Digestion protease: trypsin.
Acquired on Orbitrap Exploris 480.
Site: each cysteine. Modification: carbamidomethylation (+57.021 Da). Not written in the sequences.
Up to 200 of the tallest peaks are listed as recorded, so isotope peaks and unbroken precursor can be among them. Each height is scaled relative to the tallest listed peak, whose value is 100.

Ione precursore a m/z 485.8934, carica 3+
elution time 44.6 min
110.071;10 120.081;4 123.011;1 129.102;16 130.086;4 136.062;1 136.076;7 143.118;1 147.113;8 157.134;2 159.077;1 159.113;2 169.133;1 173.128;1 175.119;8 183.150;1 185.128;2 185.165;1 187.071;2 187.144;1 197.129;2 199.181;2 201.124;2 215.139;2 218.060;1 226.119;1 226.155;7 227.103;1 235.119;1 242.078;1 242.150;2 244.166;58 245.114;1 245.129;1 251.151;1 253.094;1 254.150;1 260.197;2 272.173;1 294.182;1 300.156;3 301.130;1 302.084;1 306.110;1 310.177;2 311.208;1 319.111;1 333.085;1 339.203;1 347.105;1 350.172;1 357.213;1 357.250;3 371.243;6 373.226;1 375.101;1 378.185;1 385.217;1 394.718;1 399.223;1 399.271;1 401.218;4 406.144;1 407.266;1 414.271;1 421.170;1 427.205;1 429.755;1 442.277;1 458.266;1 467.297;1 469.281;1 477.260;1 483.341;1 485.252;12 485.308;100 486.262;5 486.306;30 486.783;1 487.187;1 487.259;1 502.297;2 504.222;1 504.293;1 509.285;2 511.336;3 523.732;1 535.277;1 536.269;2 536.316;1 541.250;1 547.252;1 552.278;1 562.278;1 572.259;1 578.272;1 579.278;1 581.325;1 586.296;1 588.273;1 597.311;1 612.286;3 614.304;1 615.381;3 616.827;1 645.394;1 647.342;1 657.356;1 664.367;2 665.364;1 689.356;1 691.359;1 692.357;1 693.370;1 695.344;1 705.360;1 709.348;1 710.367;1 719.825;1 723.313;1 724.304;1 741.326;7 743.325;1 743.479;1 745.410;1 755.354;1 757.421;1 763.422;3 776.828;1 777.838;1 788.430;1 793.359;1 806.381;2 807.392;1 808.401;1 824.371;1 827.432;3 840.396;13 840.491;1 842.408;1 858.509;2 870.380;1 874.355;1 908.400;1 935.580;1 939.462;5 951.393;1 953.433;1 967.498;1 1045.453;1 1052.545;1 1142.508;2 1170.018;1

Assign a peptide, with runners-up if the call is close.
GCDALVVEANHDR
Conf.: 99%
Competing matches: -

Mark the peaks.
110.071 is imm. H, 175.119 is y1+, 218.060 is b2+, 333.085 is b3+, 427.205 is y3+, 541.250 is y4+, 612.286 is y5+, 723.313 is y6-H2O+, 724.304 is y6-NH3+, 741.326 is y6+, 840.396 is y7+, 939.462 is y8+, 1052.545 is y9+
Probable co-eluting peptide: RVAAIHDISCVGR, charge 3, m/z 485.26; its peaks: 511.336 is b5+, 578.272 is y5+, 691.359 is y6+, 763.422 is b7+, 806.381 is y7+